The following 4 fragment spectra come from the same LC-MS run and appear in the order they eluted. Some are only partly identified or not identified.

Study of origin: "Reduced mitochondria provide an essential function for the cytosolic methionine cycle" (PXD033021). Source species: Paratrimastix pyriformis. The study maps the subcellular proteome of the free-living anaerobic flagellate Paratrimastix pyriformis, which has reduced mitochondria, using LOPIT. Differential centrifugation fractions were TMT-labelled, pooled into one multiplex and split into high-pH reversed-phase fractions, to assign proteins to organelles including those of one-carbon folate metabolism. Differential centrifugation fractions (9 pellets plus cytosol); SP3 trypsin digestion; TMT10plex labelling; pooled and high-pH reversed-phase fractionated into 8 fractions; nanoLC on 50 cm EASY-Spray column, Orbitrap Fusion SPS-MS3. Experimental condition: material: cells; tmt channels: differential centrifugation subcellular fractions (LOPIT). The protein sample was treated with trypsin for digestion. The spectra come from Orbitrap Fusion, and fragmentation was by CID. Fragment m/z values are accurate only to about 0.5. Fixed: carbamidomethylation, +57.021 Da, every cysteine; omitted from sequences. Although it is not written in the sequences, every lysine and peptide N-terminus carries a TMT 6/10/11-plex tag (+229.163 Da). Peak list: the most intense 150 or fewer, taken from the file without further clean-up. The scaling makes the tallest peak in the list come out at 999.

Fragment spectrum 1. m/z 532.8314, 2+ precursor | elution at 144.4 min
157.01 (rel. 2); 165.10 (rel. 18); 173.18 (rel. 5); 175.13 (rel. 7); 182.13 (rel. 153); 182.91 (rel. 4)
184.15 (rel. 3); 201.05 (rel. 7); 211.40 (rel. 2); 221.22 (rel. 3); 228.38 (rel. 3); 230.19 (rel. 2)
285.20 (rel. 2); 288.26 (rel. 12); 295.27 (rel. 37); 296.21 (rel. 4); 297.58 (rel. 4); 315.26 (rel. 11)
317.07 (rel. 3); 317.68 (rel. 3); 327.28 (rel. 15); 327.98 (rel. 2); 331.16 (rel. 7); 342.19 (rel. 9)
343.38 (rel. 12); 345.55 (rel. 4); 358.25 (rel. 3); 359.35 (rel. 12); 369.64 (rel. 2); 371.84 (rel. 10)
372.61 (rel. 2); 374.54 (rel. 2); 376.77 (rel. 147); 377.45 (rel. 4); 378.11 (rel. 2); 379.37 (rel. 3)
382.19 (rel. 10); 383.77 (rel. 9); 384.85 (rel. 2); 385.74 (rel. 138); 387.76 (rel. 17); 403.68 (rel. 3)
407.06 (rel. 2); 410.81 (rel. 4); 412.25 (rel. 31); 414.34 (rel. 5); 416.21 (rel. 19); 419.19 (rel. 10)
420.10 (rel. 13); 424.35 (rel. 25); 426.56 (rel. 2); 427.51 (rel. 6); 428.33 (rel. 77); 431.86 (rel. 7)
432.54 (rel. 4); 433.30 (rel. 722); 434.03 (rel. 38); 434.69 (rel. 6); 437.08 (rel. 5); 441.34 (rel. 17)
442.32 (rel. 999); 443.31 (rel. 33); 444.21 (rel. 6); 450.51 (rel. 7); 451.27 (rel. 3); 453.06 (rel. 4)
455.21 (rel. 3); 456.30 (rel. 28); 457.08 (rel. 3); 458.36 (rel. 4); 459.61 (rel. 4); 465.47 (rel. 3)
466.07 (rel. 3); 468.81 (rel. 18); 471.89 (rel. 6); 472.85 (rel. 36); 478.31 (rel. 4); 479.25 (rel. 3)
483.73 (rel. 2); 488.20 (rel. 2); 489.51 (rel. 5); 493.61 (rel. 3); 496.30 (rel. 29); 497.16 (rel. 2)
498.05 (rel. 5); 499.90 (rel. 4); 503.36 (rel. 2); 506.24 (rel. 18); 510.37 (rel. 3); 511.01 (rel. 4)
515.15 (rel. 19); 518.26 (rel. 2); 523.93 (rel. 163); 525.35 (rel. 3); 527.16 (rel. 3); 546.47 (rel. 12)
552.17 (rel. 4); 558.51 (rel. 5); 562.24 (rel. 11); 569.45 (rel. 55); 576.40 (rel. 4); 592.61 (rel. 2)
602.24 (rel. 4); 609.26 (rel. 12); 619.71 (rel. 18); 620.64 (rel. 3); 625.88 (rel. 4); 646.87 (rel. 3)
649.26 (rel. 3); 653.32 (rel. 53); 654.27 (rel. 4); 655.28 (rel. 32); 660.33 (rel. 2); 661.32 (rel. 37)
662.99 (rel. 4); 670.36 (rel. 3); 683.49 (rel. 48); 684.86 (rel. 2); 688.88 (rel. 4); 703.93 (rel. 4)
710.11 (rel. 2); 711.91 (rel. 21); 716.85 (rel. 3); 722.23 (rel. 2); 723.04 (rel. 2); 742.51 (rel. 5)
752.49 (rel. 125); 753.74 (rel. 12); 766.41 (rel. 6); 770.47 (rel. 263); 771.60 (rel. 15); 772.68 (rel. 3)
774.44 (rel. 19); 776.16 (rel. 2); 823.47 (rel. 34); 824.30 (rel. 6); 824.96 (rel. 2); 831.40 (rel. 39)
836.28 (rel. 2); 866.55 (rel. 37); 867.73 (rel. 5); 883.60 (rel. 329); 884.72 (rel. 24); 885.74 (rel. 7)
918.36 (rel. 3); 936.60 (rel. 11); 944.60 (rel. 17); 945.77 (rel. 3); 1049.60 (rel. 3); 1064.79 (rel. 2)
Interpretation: LIINSLY (very high)
Precursor error: +0.2 ppm; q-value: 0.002; Protein: Endoplasmin (PAPYR_2601, A0ABQ8UPP2); Order taken from the database: L1-I2
Assigned peaks: y1 = 182.13 | y2 = 295.27 | a2 = 428.33 | b2 = 456.30 | y4 = 496.30 | y4 isotope = 497.16 | prec-H2O++ = 523.93 | b3 = 569.45 | b4 = 683.49 | b5-H2O = 752.49 | b5 = 770.47 | b5 isotope = 771.60 | b6-NH3 = 866.55 | b6-NH3 isotope = 867.73 | b6 = 883.60 | b6 isotope = 884.72

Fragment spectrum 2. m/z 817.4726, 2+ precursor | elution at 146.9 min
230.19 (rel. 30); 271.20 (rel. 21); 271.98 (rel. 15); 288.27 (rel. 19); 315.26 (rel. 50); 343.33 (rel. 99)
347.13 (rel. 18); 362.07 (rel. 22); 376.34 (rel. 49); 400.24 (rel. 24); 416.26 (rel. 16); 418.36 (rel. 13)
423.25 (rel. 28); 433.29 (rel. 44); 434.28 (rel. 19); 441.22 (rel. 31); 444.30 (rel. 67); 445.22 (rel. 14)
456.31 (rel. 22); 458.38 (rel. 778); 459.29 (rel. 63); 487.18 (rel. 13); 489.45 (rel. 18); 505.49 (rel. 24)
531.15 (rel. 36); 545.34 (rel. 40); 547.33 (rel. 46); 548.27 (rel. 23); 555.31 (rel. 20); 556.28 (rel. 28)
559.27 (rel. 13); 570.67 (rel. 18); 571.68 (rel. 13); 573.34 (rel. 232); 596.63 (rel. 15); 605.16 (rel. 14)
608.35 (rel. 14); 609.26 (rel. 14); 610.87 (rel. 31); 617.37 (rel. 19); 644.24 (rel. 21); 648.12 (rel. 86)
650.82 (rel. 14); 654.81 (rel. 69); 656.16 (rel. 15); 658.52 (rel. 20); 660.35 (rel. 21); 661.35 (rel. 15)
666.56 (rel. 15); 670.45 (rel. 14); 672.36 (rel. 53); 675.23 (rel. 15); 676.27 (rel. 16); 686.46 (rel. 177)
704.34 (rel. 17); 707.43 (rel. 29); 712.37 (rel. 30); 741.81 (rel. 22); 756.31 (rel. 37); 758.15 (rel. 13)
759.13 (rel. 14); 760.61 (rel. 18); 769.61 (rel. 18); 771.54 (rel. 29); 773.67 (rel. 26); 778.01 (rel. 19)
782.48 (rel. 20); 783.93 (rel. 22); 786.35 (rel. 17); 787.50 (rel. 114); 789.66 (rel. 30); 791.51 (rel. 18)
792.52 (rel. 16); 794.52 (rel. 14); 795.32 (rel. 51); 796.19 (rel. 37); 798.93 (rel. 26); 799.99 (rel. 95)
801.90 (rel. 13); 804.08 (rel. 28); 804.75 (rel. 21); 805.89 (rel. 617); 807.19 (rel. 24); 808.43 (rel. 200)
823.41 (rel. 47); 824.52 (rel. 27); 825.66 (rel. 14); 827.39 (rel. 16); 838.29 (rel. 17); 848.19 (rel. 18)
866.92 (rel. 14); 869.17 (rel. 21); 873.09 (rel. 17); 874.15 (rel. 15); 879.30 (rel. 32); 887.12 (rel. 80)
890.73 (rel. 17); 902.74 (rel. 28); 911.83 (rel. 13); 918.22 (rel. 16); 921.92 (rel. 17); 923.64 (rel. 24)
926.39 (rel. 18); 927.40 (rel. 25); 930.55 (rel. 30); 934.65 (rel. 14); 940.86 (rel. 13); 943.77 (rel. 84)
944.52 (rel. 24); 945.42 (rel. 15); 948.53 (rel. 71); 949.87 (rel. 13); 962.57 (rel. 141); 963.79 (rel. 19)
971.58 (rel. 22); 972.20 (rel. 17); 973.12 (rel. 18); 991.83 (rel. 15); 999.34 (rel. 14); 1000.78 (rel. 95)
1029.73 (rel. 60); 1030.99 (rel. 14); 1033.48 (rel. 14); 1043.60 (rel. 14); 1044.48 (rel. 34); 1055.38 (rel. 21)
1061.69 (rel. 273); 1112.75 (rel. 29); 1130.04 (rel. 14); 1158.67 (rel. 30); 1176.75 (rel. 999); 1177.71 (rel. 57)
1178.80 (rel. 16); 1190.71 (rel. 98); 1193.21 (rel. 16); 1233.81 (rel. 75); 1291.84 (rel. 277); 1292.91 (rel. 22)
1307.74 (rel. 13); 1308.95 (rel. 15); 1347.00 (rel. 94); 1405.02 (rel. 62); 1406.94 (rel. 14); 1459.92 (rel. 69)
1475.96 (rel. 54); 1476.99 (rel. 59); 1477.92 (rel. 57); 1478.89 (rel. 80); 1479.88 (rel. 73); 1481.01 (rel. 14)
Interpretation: LTELEFVN[Deamidated]GIIR (very high)
Precursor error: +1.0 ppm; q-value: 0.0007; Protein: Uncharacterized protein (PAPYR_1041, A0ABQ8UYD3); Order taken from the database: E3-L4, E5-F6, V7-N8
Assigned peaks: y2-NH3 = 271.20 | a1 = 315.26 | b1 = 343.33 | b2 = 444.30 | b2 isotope = 445.22 | y4 = 458.38 | y4 isotope = 459.29 | a3 = 545.34 | y5 or b3 = 573.34 | b4 = 686.46 | a5 = 787.50 | prec-H2O++ = 808.43 | y8-H2O = 930.55 | y8 = 948.53 | b6 = 962.57 | y9 or b7 = 1061.69 | b8-H2O = 1158.67 | b8 = 1176.75 | b8 isotope = 1177.71 | y10 = 1190.71 | b9 = 1233.81 | y11 = 1291.84 | y11 isotope = 1292.91 | b10 = 1347.00 | b11 = 1459.92

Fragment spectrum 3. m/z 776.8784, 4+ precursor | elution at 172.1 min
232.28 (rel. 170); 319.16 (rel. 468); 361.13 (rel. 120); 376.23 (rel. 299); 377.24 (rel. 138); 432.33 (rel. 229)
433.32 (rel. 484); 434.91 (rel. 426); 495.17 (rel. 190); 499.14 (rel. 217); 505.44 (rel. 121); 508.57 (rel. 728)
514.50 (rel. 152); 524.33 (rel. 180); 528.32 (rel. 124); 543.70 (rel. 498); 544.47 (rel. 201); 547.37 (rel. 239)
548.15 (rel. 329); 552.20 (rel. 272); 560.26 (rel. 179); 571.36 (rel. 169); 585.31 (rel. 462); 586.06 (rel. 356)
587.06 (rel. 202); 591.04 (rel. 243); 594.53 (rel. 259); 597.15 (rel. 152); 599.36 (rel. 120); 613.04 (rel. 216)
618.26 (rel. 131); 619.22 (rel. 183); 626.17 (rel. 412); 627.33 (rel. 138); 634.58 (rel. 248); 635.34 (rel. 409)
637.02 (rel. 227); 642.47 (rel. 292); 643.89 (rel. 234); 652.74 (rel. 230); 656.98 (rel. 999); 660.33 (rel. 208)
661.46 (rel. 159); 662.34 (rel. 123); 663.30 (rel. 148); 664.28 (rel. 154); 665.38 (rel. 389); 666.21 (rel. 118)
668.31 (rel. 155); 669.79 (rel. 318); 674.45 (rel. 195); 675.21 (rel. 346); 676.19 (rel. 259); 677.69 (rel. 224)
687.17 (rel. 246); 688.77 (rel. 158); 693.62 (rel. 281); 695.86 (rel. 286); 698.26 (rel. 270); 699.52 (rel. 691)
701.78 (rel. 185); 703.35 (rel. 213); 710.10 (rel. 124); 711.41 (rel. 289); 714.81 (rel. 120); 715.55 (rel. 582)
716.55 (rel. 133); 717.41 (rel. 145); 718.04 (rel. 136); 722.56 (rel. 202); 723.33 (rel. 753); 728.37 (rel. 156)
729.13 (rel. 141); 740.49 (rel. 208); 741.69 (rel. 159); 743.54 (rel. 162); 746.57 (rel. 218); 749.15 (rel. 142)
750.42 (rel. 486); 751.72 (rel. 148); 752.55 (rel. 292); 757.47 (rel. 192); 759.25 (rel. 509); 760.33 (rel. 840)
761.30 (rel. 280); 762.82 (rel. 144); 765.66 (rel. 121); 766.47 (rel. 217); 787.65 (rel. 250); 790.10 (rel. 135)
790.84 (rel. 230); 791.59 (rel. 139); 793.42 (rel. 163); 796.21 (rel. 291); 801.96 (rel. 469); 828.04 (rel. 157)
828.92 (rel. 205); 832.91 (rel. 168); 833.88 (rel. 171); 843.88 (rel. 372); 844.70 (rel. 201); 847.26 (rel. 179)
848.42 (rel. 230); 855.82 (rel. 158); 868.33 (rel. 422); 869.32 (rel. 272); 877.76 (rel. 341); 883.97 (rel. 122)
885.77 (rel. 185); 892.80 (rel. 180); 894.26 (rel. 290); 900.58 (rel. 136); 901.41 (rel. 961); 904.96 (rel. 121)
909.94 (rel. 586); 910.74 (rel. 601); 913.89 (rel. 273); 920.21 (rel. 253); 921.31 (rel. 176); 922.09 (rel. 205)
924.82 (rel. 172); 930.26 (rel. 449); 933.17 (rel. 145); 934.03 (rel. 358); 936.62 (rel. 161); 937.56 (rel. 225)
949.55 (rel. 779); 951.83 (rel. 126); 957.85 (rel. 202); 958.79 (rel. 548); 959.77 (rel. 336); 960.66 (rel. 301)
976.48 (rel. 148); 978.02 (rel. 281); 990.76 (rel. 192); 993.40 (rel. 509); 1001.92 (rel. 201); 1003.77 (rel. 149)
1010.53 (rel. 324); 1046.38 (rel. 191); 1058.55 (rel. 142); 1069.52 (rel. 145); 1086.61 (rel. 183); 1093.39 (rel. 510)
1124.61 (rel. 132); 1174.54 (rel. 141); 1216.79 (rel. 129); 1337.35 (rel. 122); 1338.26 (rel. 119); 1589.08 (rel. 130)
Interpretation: GFAYAEFATVEDAQ[Deamidated]AALQAMNGADISGR (very low); or GFAYAEFATVEDAQAALQAMN[Deamidated]GADISGR (very low)
These differ only in where the modification sits.
Assigned peaks, taking the likeliest candidate: y2 = 232.28 | y3 = 319.16 | y4 = 432.33 | b3 = 505.44 | y5 = 547.37 | y6 = 618.26 | b4 = 668.31 | y7 = 675.21 | y15++ = 752.55 | b6 = 868.33 | b6 isotope = 869.32 | b15++ = 901.41 | y18++ = 909.94 | b17++ = 993.40 | b8 = 1086.61 | b19++ = 1093.39 | b24++ = 1337.35

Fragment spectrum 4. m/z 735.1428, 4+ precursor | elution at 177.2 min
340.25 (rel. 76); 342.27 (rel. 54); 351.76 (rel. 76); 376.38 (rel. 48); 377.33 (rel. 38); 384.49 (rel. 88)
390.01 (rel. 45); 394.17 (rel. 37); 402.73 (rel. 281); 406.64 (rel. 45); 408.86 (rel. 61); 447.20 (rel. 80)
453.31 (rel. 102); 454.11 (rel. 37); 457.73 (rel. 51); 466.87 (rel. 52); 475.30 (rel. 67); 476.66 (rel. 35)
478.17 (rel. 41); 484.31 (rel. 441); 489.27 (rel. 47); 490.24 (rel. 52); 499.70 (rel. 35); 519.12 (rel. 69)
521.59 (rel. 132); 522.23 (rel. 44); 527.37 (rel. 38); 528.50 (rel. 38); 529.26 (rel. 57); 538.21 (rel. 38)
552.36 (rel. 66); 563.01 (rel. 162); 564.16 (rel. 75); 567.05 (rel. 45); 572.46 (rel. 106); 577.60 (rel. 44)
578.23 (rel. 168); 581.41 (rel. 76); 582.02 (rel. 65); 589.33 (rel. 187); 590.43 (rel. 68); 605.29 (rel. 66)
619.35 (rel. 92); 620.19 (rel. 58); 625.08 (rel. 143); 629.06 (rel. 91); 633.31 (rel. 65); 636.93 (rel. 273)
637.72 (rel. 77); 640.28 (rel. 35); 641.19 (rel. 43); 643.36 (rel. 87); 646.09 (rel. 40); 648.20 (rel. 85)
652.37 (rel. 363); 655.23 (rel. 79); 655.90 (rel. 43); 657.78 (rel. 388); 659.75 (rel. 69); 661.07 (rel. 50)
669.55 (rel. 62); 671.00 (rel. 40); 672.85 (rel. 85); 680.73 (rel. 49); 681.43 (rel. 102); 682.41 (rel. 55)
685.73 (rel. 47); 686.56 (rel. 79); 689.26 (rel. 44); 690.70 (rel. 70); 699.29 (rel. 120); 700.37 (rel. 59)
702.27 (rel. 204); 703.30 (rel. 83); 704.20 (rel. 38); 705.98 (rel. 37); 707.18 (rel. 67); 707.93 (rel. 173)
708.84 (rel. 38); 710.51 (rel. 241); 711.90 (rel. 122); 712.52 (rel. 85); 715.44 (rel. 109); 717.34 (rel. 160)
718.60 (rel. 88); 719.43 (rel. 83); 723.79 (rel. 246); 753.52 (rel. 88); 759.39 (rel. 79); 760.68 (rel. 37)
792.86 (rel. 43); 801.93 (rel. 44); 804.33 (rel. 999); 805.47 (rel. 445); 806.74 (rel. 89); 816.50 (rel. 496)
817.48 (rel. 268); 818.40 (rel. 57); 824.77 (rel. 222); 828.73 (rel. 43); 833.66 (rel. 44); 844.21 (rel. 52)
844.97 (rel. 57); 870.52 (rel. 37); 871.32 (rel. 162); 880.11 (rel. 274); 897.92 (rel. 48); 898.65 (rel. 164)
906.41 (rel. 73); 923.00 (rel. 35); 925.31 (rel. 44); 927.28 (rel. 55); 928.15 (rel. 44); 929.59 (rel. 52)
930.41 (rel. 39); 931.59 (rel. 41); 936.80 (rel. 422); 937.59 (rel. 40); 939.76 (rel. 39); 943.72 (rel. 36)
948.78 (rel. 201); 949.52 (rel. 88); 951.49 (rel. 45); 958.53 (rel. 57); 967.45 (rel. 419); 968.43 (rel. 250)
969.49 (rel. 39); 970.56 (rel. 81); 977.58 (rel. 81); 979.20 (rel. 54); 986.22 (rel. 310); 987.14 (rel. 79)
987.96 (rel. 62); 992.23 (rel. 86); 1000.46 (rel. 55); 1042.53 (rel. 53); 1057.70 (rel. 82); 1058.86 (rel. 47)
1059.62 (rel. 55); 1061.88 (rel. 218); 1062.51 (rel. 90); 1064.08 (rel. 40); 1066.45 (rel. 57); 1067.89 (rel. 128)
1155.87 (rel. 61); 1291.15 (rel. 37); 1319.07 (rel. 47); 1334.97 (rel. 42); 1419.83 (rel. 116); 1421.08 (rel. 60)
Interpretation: FLVLNPETFEPLEIVYPSTESQR (very high)
Precursor error: +1.6 ppm; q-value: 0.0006; Protein: Uncharacterized protein (PAPYR_10654, A0ABQ8U5H4); Order taken from the database: F1-L2, L4-N5, P6-E7, P11-E13, P17-T19, E20-R23
Assigned peaks: y7++ = 402.73 | y8++ = 484.31 | b2 = 490.24 | y4 = 519.12 | b3 = 589.33 | b3 isotope = 590.43 | y6-H2O = 689.26 | b10++ = 710.51 | y7 = 804.33 | y7 isotope = 805.47 | b5 = 816.50 | b5 isotope = 817.48 | y14++ = 824.77 | b13++ = 880.11 | y15++ = 897.92 | b14++ = 936.80 | y16++ = 948.78 | y8 = 967.45 | y8 isotope = 968.43 | b15++ = 986.22 | b7 = 1042.53 | y18++ = 1061.88 | y9 = 1066.45 | b10 = 1419.83